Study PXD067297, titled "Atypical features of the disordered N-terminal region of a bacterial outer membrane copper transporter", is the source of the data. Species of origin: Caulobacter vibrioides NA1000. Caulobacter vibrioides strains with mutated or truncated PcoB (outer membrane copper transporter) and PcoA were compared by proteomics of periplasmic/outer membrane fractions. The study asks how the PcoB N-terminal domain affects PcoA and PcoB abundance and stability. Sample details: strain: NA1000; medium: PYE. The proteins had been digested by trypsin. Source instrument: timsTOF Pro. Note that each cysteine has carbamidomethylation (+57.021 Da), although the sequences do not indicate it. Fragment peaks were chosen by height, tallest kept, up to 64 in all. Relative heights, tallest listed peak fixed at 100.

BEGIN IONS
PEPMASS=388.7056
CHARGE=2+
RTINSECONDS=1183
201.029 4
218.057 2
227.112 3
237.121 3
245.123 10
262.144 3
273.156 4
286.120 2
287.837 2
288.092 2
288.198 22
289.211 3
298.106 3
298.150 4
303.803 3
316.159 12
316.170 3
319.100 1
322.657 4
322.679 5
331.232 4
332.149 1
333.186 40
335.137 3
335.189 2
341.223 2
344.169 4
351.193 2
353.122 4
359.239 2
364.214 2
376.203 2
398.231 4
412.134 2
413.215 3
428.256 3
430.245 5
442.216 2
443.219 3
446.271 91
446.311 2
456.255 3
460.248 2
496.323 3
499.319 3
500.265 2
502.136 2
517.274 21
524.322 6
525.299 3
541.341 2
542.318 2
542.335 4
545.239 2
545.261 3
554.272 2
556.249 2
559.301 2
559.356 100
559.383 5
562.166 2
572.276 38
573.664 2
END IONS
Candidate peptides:
1. GCLIASR	moderate, 75%
2. anything else	very low, 25%
Peaks accounted for:
y5	559.356
y4	446.271
y3	333.186
y3-NH3	316.159
y2-NH3	245.123
y5-NH3	542.335
y4-H2O	428.256
b2	218.057
y5-H2O	541.341
y6-H2O++	351.193